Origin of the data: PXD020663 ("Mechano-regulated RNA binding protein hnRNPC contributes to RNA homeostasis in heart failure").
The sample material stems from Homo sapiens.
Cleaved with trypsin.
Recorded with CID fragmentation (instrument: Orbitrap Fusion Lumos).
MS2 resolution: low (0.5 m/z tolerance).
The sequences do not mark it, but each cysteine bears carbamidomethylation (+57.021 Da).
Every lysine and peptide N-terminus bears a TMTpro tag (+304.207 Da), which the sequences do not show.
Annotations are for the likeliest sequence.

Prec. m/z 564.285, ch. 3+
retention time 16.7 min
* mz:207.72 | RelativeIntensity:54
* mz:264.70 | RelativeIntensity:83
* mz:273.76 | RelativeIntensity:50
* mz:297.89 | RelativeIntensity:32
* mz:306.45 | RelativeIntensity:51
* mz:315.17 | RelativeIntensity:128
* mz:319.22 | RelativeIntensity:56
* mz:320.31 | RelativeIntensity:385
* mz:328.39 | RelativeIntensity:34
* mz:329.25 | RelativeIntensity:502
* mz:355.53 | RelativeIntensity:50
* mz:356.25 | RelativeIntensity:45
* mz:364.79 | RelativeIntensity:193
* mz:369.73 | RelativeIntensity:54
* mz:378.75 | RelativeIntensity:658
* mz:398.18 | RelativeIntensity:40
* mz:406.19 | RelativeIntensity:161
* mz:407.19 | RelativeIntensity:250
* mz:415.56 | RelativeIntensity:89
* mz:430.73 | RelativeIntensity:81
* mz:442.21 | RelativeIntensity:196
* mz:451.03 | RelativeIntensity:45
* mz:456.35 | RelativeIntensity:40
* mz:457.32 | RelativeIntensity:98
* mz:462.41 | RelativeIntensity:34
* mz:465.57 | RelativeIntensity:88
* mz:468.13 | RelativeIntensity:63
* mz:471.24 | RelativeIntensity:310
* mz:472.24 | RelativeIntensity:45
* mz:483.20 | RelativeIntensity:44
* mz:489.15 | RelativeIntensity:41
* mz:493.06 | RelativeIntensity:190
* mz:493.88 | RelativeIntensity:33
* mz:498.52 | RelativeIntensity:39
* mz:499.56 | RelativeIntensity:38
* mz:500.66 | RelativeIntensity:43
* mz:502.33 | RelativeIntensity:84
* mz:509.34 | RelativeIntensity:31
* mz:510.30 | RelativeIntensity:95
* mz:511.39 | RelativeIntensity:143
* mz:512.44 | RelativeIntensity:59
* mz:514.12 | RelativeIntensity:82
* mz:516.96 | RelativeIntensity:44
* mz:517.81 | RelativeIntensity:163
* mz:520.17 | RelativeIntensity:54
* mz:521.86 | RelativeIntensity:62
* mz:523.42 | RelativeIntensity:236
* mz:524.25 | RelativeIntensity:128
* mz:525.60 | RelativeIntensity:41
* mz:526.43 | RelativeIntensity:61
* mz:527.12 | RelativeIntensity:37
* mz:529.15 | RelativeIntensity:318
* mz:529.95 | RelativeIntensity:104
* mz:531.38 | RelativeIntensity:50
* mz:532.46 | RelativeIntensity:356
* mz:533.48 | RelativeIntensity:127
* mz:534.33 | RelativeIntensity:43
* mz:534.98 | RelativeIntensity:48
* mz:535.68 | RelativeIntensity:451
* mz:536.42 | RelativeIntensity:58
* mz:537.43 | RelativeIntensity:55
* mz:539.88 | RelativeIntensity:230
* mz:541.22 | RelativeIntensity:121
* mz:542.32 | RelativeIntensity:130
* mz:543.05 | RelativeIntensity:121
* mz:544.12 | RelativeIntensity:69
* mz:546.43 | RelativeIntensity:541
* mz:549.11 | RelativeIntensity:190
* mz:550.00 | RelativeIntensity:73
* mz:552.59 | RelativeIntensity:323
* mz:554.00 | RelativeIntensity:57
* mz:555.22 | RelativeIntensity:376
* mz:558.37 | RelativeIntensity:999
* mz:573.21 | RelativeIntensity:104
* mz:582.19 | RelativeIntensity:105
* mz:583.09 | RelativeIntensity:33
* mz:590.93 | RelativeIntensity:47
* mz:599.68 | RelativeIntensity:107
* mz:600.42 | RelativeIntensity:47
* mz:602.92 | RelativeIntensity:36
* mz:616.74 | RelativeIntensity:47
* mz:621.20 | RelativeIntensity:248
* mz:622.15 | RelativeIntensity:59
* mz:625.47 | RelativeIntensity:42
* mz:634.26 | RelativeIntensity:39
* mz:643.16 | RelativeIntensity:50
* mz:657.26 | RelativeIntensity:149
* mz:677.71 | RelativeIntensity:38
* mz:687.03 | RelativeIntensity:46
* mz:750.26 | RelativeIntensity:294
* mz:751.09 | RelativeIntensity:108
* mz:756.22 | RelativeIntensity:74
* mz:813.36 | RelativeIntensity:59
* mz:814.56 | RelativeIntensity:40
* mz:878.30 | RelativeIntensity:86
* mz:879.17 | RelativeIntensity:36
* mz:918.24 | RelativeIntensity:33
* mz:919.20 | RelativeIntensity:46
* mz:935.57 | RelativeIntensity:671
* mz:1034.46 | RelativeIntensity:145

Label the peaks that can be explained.
319.22 y(3) | 406.19 y(4) | 493.06 y(5) | 621.20 y(6) | 750.26 y(7) | 878.30 y(8) | 468.13 y(9)^2+ | 1034.46 y(10) | 517.81 y(10)^2+ | 582.19 y(11)^2+ | 442.21 b(1) | 529.15 b(2) | 657.26 b(3) | 329.25 b(3)^2+ | 378.75 b(4)^2+ | 813.36 b(5) | 407.19 b(5)^2+ | 471.24 b(6)^2+ | 535.68 b(7)^2+ | 599.68 b(8)^2+ | 430.73 y(8)-H2O^2+ | 558.37 parent-H2O^3+ | 493.88 y(5) M+1 | 622.15 y(6) M+1 | 751.09 y(7) M+1 | 879.17 y(8) M+1

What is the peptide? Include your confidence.
HSQVGQEQSSGSR 99%

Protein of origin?
Filaggrin (FLG, P20930), residues 1249 to 1261.

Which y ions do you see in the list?
y3, y4, y5, y6, y7, y8, y9, y10 and y11.